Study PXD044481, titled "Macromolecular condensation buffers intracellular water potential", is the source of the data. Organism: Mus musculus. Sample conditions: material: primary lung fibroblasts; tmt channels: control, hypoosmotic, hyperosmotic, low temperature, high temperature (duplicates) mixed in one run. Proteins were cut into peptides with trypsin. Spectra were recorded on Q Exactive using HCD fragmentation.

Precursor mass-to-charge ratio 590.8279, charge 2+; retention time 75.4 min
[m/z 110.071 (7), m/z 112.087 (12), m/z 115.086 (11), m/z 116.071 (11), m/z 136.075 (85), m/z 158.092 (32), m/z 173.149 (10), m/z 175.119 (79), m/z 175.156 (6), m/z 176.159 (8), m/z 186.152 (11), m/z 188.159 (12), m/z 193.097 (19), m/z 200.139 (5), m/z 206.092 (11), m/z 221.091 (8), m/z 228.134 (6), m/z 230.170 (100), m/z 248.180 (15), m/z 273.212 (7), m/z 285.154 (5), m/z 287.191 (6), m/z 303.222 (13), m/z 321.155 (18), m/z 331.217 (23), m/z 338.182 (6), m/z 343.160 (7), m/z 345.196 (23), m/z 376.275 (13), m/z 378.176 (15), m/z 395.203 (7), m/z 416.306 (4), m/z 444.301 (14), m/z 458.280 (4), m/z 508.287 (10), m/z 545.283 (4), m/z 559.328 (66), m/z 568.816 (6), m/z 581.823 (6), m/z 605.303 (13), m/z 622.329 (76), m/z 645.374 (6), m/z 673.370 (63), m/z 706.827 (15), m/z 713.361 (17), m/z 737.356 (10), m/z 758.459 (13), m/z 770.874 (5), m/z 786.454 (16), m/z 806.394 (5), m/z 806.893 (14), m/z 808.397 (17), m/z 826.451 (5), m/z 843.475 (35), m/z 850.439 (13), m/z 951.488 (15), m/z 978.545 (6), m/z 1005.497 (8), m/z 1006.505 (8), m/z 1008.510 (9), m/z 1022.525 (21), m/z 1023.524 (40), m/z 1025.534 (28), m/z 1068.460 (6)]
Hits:
1. [+229.1629]-TLDNLGYR, confident, 99%
Formula: C49[13C]4H86N13[15N]O16; Monoisotopic mass: 1179.6451 Da; Share of listed intensity explained: 68%; Cleavages seen: 7 of 7; Organism: Mus musculus; Residues whose order the peaks leave open: none
Peak labels: {"y1": 175.119, "y2": 338.182, "y3": 395.203, "y4": 508.287, "y5": 622.329, "y6": 737.356, "y7": 850.439, "b1": 331.217, "b2": 444.301, "b3": 559.328, "b4": 673.370, "b5": 786.454, "b6": 843.475, "y1-NH3": 158.092, "y2-NH3": 321.155, "y3-NH3": 378.176, "y5-NH3": 605.303, "b6-NH3": 826.451, "a1": 303.222, "a2": 416.306, "a4": 645.374, "a5": 758.459, "parent-H2O²⁺": 581.823, "internal GY-CO": 193.097, "internal NL-CO": 200.139, "internal GY": 221.091, "internal NL": 228.134, "internal NLG": 285.154, "internal LDN": 343.160, "imm(R-NH3)": 112.087, "imm(Y)": 136.075, "intact tag": 230.170}